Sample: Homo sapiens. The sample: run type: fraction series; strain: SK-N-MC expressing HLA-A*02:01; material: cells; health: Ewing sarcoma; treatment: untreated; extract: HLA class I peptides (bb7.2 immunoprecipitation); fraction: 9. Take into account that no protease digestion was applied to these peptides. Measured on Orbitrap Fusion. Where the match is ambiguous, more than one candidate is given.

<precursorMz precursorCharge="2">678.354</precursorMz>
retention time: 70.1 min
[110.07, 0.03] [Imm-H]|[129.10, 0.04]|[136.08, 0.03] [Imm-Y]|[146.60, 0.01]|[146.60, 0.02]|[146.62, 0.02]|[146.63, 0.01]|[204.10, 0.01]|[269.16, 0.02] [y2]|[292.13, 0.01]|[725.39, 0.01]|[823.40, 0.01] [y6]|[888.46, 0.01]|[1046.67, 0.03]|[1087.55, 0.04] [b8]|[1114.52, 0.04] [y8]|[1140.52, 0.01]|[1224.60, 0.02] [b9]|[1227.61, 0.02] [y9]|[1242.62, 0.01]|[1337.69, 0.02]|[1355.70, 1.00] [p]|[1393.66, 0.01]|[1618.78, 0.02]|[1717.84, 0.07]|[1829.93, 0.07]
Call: KLYQYYLDHL
Confidence in the match: 0.90
Modifications: none | Molecular formula: C66H94N14O17 | Theoretical neutral mass: 1354.6921 Da | Cleavages seen: 5 of 9 | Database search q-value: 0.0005 | Neutral mass: 1354.693 Da | Order not fixed by the main ion series: Y3-Q4, Y5-D8